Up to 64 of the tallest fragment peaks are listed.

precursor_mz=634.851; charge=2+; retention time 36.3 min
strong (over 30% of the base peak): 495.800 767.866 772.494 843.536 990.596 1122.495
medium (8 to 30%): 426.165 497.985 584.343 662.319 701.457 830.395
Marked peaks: {"426.165": "b3", "495.800": "y9(2+)", "701.457": "y6", "772.494": "y7", "843.536": "y8", "990.596": "y9"}
Leading candidate: DYFAAAKEILK
How sure: 0.90
Not ruled out: nothing close
Formula: C60H93N13O17; Monoisotopic mass: 1267.6812 Da; Bonds covered: 4 of 10; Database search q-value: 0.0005; Protein match: Phytyl ester synthase 1, chloroplastic (PES1, Q9ZVN2); Residues: 94-104; Protein's organism: Arabidopsis thaliana; Neutral mass: 1267.687 Da; Order not fixed by the main ion series: D1-Y2, A6-K11

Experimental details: Sample from Arabidopsis thaliana. The sample: strain: Col-0; time: 2.5 weeks growth; medium: soil, 16 hour photoperiod. The peptides come from proteins digested with trypsin. Acquisition was done on Q Exactive.